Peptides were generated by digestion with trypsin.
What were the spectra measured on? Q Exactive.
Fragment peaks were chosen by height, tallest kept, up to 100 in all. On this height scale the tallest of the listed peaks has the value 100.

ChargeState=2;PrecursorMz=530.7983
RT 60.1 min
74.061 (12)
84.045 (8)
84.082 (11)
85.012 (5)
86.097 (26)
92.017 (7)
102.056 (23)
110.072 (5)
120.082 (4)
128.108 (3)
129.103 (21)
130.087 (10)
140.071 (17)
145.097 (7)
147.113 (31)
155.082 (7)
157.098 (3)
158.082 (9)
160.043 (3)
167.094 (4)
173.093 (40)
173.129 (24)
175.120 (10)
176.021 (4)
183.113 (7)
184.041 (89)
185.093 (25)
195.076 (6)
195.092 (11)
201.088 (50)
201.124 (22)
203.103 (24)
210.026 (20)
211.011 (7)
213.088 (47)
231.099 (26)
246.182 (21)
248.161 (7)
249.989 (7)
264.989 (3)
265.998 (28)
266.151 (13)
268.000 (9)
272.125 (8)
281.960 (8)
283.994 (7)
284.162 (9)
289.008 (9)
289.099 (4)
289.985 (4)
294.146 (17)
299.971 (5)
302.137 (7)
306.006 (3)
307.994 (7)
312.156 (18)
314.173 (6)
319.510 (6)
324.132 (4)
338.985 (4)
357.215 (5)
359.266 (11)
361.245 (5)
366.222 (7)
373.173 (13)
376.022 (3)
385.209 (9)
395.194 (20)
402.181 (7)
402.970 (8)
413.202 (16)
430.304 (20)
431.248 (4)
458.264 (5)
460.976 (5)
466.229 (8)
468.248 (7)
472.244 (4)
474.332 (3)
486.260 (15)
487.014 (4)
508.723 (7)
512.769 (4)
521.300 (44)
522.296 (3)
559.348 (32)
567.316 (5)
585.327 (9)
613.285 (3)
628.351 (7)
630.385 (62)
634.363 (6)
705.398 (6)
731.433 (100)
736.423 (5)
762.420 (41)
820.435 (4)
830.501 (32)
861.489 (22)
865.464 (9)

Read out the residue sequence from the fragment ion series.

The neutral mass calculated from the precursor m/z 530.7983 and charge 2+ is 1059.582 Da.

y ions in order from the C-terminus, measured from water plus a proton (19.018):
y1 147.113: +128.095 = K
y2 246.182: +99.069 = V
y3 359.266: +113.084 = L/I
y4 430.304: +71.038 = A
y5 559.348: +129.044 = E
y6 630.385: +71.037 = A
y7 731.433: +101.048 = T
y8 830.501: +99.068 = V
Whole peptide (MH+) minus the last y ion: 230.09 = a gap that could be E + T

Together the steps give <gap 230.09>VTAEALVK, with each open stretch written as its mass. Read L as L or I.

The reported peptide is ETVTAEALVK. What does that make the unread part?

230.09 Da is ET, whose residues add up to 230.090.
Calculated mass 1059.581 Da; observed 1059.582 Da.

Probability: 99%
Labelled peaks:
74.06 immonium T
84.05 immonium E-18
84.08 immonium K-17
86.10 immonium L/I
102.06 a(1)
129.10 y(1)-18
130.09 y(1)-17
147.11 y(1)
203.10 a(2)
213.09 b(2)-18
231.10 b(2)
246.18 y(2)
272.13 internal-AEA
302.14 internal-TAE
312.16 b(3)-18
314.17 internal-EAL
357.22 y(7)-18(2+)
359.27 y(3)
366.22 y(7)(2+)
373.17 internal-TAEA
385.21 internal-AEAL
413.20 b(4)-18
430.30 y(4)
559.35 y(5)
613.29 b(6)-18
630.39 y(6)
731.43 y(7)
830.50 y(8)